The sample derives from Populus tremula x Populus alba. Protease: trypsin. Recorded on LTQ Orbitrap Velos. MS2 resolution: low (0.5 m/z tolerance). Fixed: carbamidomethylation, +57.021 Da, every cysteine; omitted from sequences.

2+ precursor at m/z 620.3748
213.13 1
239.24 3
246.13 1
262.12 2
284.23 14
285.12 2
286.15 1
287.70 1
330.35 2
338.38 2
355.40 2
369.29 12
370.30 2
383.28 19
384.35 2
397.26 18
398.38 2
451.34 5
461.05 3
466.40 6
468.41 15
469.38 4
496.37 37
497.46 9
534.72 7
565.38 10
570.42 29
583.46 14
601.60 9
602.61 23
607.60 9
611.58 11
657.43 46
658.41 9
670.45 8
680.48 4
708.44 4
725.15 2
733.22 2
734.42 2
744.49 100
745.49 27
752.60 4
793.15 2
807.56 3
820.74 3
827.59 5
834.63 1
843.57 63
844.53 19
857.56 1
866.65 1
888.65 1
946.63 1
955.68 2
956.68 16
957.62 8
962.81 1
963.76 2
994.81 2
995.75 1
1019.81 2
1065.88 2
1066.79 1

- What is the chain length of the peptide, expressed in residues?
  12 residues in total.

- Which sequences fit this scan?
  LGIIVSSPNLAR
Probability: 99%
Close rivals: none close

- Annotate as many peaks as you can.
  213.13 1 unassigned
239.24 3 unassigned
246.13 1 unassigned
262.12 2 unassigned
284.23 14 b3
285.12 2 unassigned
286.15 1 unassigned
287.70 1 unassigned
330.35 2 unassigned
338.38 2 unassigned
355.40 2 unassigned
369.29 12 a4
370.30 2 unassigned
383.28 19 unassigned
384.35 2 unassigned
397.26 18 b4
398.38 2 b4 M+1
451.34 5 unassigned
461.05 3 unassigned
466.40 6 unassigned
468.41 15 a5
469.38 4 unassigned
496.37 37 b5
497.46 9 b5 M+1
534.72 7 unassigned
565.38 10 b6-H2O
570.42 29 y5
583.46 14 b6
601.60 9 unassigned
602.61 23 unassigned
607.60 9 unassigned
611.58 11 parent-H2O^2
657.43 46 y6
658.41 9 y6 M+1
670.45 8 b7
680.48 4 unassigned
708.44 4 unassigned
725.15 2 unassigned
733.22 2 unassigned
734.42 2 unassigned
744.49 100 y7
745.49 27 y7 M+1
752.60 4 unassigned
793.15 2 unassigned
807.56 3 unassigned
820.74 3 unassigned
827.59 5 unassigned
834.63 1 unassigned
843.57 63 y8
844.53 19 y8 M+1
857.56 1 unassigned
866.65 1 unassigned
888.65 1 unassigned
946.63 1 unassigned
955.68 2 unassigned
956.68 16 y9
957.62 8 y9 M+1
962.81 1 unassigned
963.76 2 unassigned
994.81 2 unassigned
995.75 1 unassigned
1019.81 2 unassigned
1065.88 2 unassigned
1066.79 1 unassigned

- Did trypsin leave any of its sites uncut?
  No missed sites.

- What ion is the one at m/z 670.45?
  m/z 670.45, ion b7, the first 7 residues (LGIIVSS), charge 1+.

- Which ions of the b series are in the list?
  b3, b4, b5, b6 and b7.